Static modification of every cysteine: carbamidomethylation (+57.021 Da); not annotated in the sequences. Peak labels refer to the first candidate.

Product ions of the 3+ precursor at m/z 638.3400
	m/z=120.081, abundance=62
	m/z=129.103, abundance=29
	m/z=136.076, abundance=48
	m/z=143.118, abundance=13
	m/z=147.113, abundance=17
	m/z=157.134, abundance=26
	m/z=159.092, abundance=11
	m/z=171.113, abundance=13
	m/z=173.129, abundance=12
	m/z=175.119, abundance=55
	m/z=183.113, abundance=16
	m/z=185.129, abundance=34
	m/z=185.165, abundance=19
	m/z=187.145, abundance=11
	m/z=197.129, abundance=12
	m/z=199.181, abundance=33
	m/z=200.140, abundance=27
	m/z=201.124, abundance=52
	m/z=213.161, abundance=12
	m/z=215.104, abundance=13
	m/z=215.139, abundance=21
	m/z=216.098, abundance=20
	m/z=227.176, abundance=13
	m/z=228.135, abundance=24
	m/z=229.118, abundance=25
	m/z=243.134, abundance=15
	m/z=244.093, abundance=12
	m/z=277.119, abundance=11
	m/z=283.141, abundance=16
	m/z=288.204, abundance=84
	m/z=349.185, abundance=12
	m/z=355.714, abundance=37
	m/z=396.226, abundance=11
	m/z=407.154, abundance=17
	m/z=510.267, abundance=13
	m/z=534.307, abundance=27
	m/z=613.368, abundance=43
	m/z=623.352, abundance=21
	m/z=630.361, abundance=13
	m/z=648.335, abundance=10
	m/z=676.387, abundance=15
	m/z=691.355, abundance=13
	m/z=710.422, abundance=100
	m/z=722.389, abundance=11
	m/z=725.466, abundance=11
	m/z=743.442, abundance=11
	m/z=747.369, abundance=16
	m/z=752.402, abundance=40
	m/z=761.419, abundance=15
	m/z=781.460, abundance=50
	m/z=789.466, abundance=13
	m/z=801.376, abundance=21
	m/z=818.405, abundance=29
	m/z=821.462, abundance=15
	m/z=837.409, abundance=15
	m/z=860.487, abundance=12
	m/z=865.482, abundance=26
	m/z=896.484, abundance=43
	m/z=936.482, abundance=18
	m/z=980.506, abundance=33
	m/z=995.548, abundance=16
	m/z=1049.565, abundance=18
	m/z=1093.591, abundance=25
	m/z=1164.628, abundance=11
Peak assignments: 175.119 y1 +R; 288.204 y2 +L; 613.368 y5 +PLD; 710.422 y6 +P; 355.714 y6^2; 781.460 y7 +A; 896.484 y8 +D; 995.548 y9 +V; 228.135 b2 +NI; 747.369 b6; 818.405 b7 +A; 801.376 b7-NH3; 200.140 a2; 407.154 internal-NEY; 136.076 imm(Y)
Sequences that fit:
#1 NINEYLAVVDAPPLDLR selected as M+1 (fairly high, 85%)
Mods: none
Elemental formula: C86H138N22O27
Calculated monoisotopic mass: 1911.0102 Da
Matched intensity: 40%

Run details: The sample was taken from Homo sapiens. Sample details: run type: fraction series; strain: HEK293; material: cells; dose: 250 µg peptide; fraction: 02. Protease used: trypsin. For these spectra the fragmentation method was HCD.